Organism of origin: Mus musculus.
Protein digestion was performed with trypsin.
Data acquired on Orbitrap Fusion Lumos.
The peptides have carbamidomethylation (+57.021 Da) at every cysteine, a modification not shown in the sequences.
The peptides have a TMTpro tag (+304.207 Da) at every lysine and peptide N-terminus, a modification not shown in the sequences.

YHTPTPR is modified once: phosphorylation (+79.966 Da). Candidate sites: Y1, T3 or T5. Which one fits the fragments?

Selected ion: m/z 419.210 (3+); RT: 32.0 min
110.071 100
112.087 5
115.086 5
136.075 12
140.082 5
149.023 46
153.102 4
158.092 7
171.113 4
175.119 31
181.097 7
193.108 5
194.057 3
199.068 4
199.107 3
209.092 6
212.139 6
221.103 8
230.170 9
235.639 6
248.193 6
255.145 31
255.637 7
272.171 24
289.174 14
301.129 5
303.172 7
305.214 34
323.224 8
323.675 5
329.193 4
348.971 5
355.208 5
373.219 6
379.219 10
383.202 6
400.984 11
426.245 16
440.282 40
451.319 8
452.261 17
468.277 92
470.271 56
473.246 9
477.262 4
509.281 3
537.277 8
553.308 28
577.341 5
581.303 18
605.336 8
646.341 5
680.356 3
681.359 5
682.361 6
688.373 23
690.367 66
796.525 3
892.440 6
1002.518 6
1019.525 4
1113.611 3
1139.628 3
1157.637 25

b2^2 at 303.172, b1 at 468.277 and b2 at 605.336: consistent with T3, not with Y1. A modification at T3 accounts for y4^2 at 235.639, y3 at 373.219 and y4 at 470.271, whereas one at T5 does not. It is on T3, making the peptide YHT[+79.9663]PTPR.

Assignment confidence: confident
Fragment assignments: 110.07: immonium H, 468.28: b1, 690.37: y6-98, 470.27: y4, 440.28: a1, 305.21: whole tag, 255.15: y2-17, 175.12: y1, 553.31: y5-98, 272.17: y2, 688.37: b3-98, 452.26: y4-18, 136.08: immonium Y, 605.34: b2, 158.09: y1-17, 181.10: int PT-18, 303.17: b2^2, 373.22: y3, 235.64: y4^2, 577.34: a2, 112.09: immonium R-17, 355.21: y3-18, 171.11: int PT-28, 199.11: int PT